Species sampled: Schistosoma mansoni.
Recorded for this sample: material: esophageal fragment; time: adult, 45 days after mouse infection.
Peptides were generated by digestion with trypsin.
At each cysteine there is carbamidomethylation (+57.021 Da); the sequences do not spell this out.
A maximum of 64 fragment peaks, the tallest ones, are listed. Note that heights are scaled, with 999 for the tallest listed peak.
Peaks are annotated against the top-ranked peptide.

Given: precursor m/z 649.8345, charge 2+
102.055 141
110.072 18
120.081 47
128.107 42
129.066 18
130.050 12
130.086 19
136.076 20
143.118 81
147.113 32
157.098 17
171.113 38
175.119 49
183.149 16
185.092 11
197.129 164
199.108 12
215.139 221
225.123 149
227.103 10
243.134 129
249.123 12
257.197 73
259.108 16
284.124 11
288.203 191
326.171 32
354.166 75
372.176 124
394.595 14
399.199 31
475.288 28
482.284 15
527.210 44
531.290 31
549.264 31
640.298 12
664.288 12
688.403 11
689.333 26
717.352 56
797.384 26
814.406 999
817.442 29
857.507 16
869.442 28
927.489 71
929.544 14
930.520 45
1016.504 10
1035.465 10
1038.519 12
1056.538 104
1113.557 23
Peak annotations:
175.119  y1+ +R
288.203  y2+ +L
531.290  y4+ +QD
717.352  y6+ +GE
814.406  y7+ +P
927.489  y8+ +I
1056.538  y9+ +E
243.134  b2+ +EI
372.176  b3+ +E
797.384  y7-NH3+
1038.519  y9-H2O+
225.123  b2-H2O+
354.166  b3-H2O+
102.055  a1+
215.139  a2+
284.124  PGE internal
527.210  PGEQD internal
640.298  PGEQDL internal
Likeliest peptide: EIEIPGEQDLR
Confidence in the match: 0.99
Competing matches: none in contention
Modified residues: none | Molecular formula: C55H91N15O21 | Share of listed intensity explained: 70% | Cleavages seen: 7 of 10 | Order not fixed by the main ion series: E1-I2, G6-E7, Q8-D9
Probable co-eluting peptide: GIAQLENVTNLK, charge 2, m/z 650.37; its peaks: y1+ 147.113, b2+ 171.113, y4+ 475.288, y6+ 688.403, y7+ 817.442, y8+ 930.520